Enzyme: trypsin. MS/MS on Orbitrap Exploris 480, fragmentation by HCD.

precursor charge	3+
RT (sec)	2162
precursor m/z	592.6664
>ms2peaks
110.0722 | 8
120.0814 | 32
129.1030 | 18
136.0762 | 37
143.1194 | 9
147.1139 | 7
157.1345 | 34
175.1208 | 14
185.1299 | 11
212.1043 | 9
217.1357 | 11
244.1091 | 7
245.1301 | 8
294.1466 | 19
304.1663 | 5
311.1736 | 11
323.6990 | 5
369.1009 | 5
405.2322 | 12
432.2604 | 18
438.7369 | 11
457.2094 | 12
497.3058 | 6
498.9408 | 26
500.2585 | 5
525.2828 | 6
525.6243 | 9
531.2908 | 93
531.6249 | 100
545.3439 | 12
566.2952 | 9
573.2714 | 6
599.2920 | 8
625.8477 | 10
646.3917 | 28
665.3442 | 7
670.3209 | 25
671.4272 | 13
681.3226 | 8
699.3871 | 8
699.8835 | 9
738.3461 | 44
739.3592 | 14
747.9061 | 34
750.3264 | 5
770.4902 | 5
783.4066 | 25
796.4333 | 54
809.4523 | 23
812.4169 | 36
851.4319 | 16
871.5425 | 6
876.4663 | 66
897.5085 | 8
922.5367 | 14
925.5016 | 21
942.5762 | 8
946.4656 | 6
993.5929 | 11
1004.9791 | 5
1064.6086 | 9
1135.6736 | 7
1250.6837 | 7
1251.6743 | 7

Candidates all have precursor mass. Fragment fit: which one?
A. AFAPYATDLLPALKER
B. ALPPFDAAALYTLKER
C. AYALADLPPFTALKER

Option: B; peptide: ALPPFDAAALYTLKER. Matching the b and y ions to the spectrum gives 4 for A, 17 for B and 4 for C.

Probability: 99%
Peak annotations:
Imm-F	120.0814
Imm-Y	136.0762
a2	157.1345
y1	175.1208
b2	185.1299
y2	304.1663
y5 2+	323.6990
y6 2+	405.2322
y3	432.2604
internal PPFD	457.2094
y13 3+	498.9408
y14 3+	531.2908
y14 3+ isotope	531.6249
y4	545.3439
internal PFDAAA	573.2714
y11 2+	625.8477
y5	646.3917
y12 2+	699.3871
y12 2+ isotope	699.8835
y13 2+	747.9061
b8	783.4066
y14 2+	796.4333
y6	809.4523
y7	922.5367
y8	993.5929
y9	1064.6086
y10	1135.6736
y11	1250.6837
Further peaks fit a co-eluting peptide: YRFPTFILGDGYQAK/3 at m/z 592.65, with y1 147.1139, y5 566.2952, b5 665.3442, y6 681.3226, y7 738.3461, b6 812.4169, y8 851.4319, b7 925.5016